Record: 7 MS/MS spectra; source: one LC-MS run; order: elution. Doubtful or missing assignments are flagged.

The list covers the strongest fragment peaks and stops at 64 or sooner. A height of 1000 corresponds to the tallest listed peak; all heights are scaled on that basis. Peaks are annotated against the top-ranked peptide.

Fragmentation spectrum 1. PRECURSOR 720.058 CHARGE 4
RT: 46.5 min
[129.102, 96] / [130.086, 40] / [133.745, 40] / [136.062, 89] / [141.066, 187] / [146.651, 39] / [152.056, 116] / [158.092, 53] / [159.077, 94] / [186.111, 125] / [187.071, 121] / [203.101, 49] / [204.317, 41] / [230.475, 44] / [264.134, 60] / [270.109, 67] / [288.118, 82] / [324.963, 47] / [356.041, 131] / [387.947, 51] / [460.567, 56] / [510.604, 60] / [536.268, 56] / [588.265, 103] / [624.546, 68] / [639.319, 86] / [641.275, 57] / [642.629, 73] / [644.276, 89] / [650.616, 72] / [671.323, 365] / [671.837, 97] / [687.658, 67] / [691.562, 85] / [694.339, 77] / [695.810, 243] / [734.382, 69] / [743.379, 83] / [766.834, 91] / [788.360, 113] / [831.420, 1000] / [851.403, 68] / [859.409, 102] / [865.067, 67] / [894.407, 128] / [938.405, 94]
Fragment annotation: 831.42 is y9 | 894.41 is y17++ | 187.07 is b2 | 129.10 is y1-H2O | 159.08 is a2 | 288.12 is b3 | 270.11 is b3-H2O | 536.27 is y6 | 130.09 is y1-NH3
Leading candidate: ADTEGKS[Phospho]PSHSSSNRPFT[Phospho]PPTSTGGSK
Estimated confidence: 20%
Alternative assignments: ADTEGKS[Phospho]PSHSSS[Phospho]NRPFTPPTSTGGSK [10%]; ADTEGKS[Phospho]PSHSS[Phospho]SNRPFTPPTSTGGSK [10%]; ADTEGKS[Phospho]PSHS[Phospho]SSNRPFTPPTSTGGSK [5%]
The site of the modification is ambiguous.

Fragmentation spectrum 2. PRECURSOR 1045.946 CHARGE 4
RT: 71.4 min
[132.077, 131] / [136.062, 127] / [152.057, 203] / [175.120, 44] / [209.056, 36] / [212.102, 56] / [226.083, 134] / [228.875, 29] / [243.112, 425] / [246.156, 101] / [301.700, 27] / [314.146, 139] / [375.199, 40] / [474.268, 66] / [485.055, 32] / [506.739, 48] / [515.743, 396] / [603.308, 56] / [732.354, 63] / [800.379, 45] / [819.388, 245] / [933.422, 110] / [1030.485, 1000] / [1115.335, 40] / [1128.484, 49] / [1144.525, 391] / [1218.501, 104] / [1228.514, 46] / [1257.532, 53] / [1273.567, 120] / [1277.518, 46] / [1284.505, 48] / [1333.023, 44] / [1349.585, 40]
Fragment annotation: 1030.49 is y9 | 243.11 is b2 | 515.74 is y9++ | 1144.53 is y10 | 819.39 is y7 | 314.15 is b3 | 226.08 is b2-NH3 | 1273.57 is y11 | 933.42 is y8 | 246.16 is y2 | 474.27 is y4 | 732.35 is y6 | 212.10 is internal NP | 603.31 is y5 | 506.74 is y9-H2O++ | 175.12 is y1 | 375.20 is y3
Leading candidate: NQATSATSEKDNDDDQS[Phospho]DKGTYTIELENPNSEEVEAR
Estimated confidence: 15%
Alternative assignments: NQATSATS[Phospho]EKDNDDDQSDKGTYTIELENPNSEEVEAR [15%]; NQATS[Phospho]ATSEKDNDDDQSDKGTYTIELENPNSEEVEAR [15%]; NQATSATSEKDNDDDQSDKGTYT[Phospho]IELENPNSEEVEAR [10%]
The site of the modification is ambiguous.

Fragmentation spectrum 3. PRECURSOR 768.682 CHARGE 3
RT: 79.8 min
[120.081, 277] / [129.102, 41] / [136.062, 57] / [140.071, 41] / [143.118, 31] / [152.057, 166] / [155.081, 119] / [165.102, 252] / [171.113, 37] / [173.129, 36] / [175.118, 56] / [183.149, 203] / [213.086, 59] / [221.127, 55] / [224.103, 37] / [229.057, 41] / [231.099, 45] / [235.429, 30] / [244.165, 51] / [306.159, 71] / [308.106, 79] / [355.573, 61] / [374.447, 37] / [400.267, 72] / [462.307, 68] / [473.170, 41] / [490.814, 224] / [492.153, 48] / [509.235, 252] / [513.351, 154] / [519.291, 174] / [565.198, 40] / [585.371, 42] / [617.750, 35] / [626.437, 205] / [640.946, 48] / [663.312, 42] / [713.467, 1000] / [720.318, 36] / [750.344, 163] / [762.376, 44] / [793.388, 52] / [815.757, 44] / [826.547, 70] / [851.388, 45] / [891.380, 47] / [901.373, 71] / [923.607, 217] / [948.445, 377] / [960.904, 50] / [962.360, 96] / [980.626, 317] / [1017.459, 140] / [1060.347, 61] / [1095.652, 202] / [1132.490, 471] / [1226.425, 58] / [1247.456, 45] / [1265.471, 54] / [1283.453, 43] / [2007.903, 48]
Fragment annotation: 713.47 is y6 | 980.63 is y9 | 490.81 is y9++ | 923.61 is y8 | 626.44 is y5 | 1095.65 is y10 | 513.35 is y4 | 155.08 is internal GP | 400.27 is y3 | 826.55 is y7 | 462.31 is y8++ | 1060.35 is b9-H2O | 213.09 is b2-H2O | 1226.43 is b11-H3PO4 | 244.17 is y2 | 231.10 is b2 | 1283.45 is b12-H3PO4 | 129.10 is y1-H2O
Leading candidate: ETADS[Phospho]HENNMDGPISLIRPK
Estimated confidence: 95%
Cleavages seen: 10 of 19

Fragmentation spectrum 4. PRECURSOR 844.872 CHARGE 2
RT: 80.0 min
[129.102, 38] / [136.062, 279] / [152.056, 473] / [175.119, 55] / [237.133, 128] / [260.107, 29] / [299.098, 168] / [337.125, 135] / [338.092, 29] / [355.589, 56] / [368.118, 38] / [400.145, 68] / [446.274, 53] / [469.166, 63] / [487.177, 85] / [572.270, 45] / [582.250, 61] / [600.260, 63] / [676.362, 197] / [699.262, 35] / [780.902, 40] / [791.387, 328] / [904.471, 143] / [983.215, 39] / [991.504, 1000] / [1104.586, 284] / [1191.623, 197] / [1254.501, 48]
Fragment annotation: 991.50 is y9 | 791.39 is y7 | 1104.59 is y10 | 1191.62 is y11 | 676.36 is y6 | 299.10 is b4-H3PO4 | 904.47 is y8 | 487.18 is b6-H3PO4 | 400.15 is b5-H3PO4 | 600.26 is b7-H3PO4 | 175.12 is y1 | 446.27 is y4
Leading candidate: GS[Phospho]GDTSISIDTEASIR
Estimated confidence: 95%
Cleavages seen: 8 of 15

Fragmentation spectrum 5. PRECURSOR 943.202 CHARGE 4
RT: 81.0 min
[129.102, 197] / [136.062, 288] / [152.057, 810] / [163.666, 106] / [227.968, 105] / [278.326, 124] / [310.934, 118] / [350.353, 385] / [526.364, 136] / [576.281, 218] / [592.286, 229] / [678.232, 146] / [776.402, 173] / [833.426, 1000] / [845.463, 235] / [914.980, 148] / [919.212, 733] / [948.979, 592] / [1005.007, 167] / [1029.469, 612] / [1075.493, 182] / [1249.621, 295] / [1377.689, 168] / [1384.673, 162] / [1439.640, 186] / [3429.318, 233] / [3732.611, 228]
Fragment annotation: 833.43 is y8 | 948.98 is y18++ | 1249.62 is y12 | 592.29 is y5 | 576.28 is b5-H3PO4 | 776.40 is y7 | 1377.69 is y13
Leading candidate: S[Phospho]LQHQEQLEDSKELQPVVSHQETSVGALGSLC[Carbamidomethyl]R
Estimated confidence: 50%
Alternative assignments: SLQHQEQLEDS[Phospho]KELQPVVSHQETSVGALGSLC[Carbamidomethyl]R [10%]
The site of the modification is ambiguous.

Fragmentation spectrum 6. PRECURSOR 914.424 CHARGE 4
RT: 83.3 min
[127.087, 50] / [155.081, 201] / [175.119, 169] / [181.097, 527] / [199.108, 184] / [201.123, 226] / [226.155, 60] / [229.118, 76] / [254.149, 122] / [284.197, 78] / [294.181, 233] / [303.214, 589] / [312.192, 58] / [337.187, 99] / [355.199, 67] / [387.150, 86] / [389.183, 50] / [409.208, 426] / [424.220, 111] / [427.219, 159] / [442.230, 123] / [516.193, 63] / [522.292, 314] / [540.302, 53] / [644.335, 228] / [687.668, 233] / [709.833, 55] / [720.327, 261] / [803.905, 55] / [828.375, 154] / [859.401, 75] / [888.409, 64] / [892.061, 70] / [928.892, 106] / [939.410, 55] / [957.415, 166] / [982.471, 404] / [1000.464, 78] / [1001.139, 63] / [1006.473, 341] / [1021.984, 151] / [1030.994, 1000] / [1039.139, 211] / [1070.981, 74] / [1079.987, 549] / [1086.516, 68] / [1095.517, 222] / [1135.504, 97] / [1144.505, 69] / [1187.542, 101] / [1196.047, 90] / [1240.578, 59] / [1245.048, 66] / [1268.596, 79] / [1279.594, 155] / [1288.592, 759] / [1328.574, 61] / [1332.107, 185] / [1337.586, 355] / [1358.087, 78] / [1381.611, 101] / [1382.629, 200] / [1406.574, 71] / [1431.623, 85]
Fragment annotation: 1030.99 is y18-H3PO4++ | 1288.59 is y23-H3PO4++ | 303.21 is y2 | 1079.99 is y18++ | 181.10 is internal PT-H2O | 409.21 is b4-H2O | 982.47 is y17-H3PO4++ | 1337.59 is y23++ | 522.29 is b5-H2O | 720.33 is y18+++ | 294.18 is internal LPT-H2O | 644.34 is y5 | 201.12 is a2 | 1095.52 is y19-H3PO4++ | 1039.14 is y28+++ | 155.08 is internal PG | 1382.63 is y25-H3PO4++ | 1332.11 is y24-H3PO4++ | 199.11 is internal PT | 175.12 is y1 | 427.22 is b4 | 442.23 is internal PGVTS | 254.15 is internal PGV | 1135.50 is y19-H2O++ | 387.15 is internal PSSD | 1431.62 is y25++ | 229.12 is b2 | 1070.98 is y18-H2O++ | 892.06 is y23+++ | 1144.51 is y19++ | 355.20 is internal PGVT | 516.19 is internal PSSDE | 1328.57 is y23-H2O++ | 312.19 is internal LPT | 709.83 is y11++ | 803.91 is y14-H3PO4++ | 540.30 is b5 | 127.09 is internal PG-CO
Leading candidate: DLPTIPGVTSPSSDEPPMEASQSHLRNS[Phospho]PEDKR
Estimated confidence: 60%
Alternative assignments: DLPTIPGVTSPSSDEPPMEASQS[Phospho]HLRNSPEDKR [20%]; DLPTIPGVTSPSSDEPPMEAS[Phospho]QSHLRNSPEDKR [5%]
The site of the modification is ambiguous.

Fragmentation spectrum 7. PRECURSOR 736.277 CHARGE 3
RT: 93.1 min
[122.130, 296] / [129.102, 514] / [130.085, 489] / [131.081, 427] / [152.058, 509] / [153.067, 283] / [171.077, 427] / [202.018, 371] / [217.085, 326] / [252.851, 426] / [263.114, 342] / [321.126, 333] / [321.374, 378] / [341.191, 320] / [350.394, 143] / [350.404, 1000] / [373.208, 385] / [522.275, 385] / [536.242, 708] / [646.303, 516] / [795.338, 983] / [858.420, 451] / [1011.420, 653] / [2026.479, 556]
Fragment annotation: no ion series assigned
Leading candidate: no reliable match

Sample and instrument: Sample from Homo sapiens. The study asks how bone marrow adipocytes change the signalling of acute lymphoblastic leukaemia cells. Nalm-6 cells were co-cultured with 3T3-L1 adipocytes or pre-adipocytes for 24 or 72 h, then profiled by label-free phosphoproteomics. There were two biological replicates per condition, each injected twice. Experimental condition: strain: Nalm-6; material: leukaemia cells isolated from co-culture; health: acute lymphoblastic leukaemia; medium: RPMI 1640 with 10% FBS; extract: phosphopeptides (TiO2 enrichment). Protease: trypsin. Data acquired on Q Exactive.